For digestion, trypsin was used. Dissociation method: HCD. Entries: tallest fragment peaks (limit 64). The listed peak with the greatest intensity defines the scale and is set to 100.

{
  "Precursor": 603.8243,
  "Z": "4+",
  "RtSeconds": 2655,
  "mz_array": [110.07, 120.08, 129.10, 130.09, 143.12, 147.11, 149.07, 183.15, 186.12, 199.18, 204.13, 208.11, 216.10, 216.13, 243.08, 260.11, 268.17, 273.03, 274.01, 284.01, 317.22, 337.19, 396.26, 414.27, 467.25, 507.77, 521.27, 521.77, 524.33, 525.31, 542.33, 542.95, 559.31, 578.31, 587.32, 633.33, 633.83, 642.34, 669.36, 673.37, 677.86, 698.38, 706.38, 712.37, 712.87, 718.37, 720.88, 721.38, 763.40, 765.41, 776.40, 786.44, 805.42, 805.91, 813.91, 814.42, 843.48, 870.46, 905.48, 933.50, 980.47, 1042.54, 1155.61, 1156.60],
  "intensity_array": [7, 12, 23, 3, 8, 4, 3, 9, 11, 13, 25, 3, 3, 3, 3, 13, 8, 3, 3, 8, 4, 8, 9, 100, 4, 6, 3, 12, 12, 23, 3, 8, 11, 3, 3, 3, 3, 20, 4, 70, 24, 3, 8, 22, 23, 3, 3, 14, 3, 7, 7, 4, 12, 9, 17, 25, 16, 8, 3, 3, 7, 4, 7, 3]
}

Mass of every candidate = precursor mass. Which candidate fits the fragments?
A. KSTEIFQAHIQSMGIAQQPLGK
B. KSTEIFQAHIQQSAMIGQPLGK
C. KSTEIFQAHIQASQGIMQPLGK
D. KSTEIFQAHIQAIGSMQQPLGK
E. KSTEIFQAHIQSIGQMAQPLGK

C = KSTEIFQAHIQASQGIMQPLGK. Matched b and y ion counts: 14 for A, 15 for B, 22 for C, 15 for D and 14 for E.

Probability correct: 0.99
Ions assigned: 110.07 [immonium H] | 120.08 [immonium F] | 129.10 [y1-H2O] | 130.09 [y1-NH3] | 147.11 [y1] | 186.12 [y2-H2O] | 204.13 [y2] | 216.10 [internal SQ] | 216.13 [b2] | 260.11 [internal MQ] | 268.17 [internal PLG] | 317.22 [y3] | 337.19 [y6²⁺] | 396.26 [y4-H2O] | 414.27 [y4] | 521.27 [y10-NH3²⁺] | 521.77 [b9²⁺] | 525.31 [y5-NH3] | 542.33 [y5] | 542.95 [b15³⁺] | 559.31 [b5] | 578.31 [b10²⁺] | 633.33 [b11-H2O²⁺] | 633.83 [b11-NH3²⁺] | 642.34 [b11²⁺] | 669.36 [b12-NH3²⁺] | 673.37 [y6] | 677.86 [b12²⁺] | 706.38 [b6] | 712.37 [b13-H2O²⁺] | 712.87 [b13-NH3²⁺] | 721.38 [b13²⁺] | 776.40 [b14-H2O²⁺] | 813.91 [b15²⁺] | 814.42 [b15²⁺ M+1] | 843.48 [y8] | 870.46 [b16²⁺] | 905.48 [b8] | 1042.54 [b9] | 1155.61 [b10]